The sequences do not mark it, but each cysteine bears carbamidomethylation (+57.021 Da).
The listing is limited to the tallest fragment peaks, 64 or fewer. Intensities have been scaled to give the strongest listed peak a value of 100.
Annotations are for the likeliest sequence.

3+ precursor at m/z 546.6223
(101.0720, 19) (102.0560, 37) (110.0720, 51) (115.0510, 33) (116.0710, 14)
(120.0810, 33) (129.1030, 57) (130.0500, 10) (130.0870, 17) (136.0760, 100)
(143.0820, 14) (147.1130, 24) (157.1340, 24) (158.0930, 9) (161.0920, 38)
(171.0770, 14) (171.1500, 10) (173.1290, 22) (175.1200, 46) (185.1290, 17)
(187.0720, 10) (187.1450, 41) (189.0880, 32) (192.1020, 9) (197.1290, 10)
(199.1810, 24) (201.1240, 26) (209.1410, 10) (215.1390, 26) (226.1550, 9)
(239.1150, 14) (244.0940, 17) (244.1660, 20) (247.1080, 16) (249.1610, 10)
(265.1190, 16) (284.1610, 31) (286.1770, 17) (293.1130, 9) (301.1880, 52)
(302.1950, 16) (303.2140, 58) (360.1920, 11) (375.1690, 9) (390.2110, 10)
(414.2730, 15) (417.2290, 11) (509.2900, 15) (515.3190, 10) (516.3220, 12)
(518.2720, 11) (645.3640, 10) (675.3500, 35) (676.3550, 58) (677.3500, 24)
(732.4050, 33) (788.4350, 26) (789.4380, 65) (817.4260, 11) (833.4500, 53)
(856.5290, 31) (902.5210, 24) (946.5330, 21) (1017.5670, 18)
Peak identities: y1 175.1200, y2 303.2140, y5 645.3640, y6 732.4050, y7 833.4500, y7^2+ 417.2290, y8 946.5330, y9 1017.5670, y9^2+ 509.2900, b2 115.0510, b3 244.0940, y1-NH3 158.0930, int TLA 286.1770, imm(Q) 101.0720, imm(E) 102.0560, imm(Y) 136.0760
Peptide: GGEYTLALTSVQDKR
Confidence: very high, 99%
Formula: C70H116N20O25 | Calculated monoisotopic mass: 1636.8420 Da | Intensity explained: 31% | Source protein: Nucleoporin Pom152 (NCU10747, A7UWA2) | Position in protein: 722-736 | Residues the ladder does not order: Y4-L6, V11-D13

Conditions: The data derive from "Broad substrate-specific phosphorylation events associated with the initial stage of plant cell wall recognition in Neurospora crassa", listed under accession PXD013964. Sample organism: Neurospora crassa. Conditions of this sample: strain: FGSC 2489; genotype: wild type; medium: Vogel's salts, pre-grown on 2% sucrose; treatment: cellobiose; dose: 0.5%; time: 2 minute. Protease: trypsin. Data were collected on Q Exactive.